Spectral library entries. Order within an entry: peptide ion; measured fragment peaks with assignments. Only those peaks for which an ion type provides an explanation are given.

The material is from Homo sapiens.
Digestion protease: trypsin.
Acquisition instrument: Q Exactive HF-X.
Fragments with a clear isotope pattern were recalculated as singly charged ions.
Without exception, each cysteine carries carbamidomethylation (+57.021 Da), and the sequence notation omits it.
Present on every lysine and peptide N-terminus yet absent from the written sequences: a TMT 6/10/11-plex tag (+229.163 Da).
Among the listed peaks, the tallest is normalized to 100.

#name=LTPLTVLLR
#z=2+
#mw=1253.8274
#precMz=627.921
m/z & rel_int & ion \\
158.093 & 9 & y1-NH3 \\
175.120 & 60 & y1 \\
230.171 & 100 & tag ion \\
271.177 & 9 & y2-NH3 \\
288.204 & 5 & y2 \\
294.182 & 7 & int TPL-H2O \\
312.193 & 9 & int TPL \\
315.260 & 23 & a1 \\
343.255 & 33 & b1 \\
411.261 & 5 & int PLTV \\
416.308 & 5 & a2 \\
444.303 & 23 & b2 \\
654.441 & 10 & b4 \\
737.478 & 19 & b5-H2O \\
755.489 & 29 & b5 \\
811.543 & 25 & y7 \\
836.547 & 8 & b6-H2O \\
854.558 & 13 & b6 \\
912.591 & 15 & y8 \\
967.643 & 8 & b7 \\
1254.839 & 87 & prec \\
Posterior probability: 0.99

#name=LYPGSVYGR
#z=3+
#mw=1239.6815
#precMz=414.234
m/z & rel_int & ion \\
136.076 & 42 & imm Y \\
158.093 & 10 & y1-NH3 \\
175.119 & 23 & y1 \\
230.171 & 94 & tag ion \\
315.260 & 31 & a1 \\
343.255 & 100 & b1 \\
395.204 & 31 & y3 \\
478.324 & 10 & a2 \\
506.318 & 50 & b2 \\
638.327 & 10 & y6 \\
Posterior probability: 0.99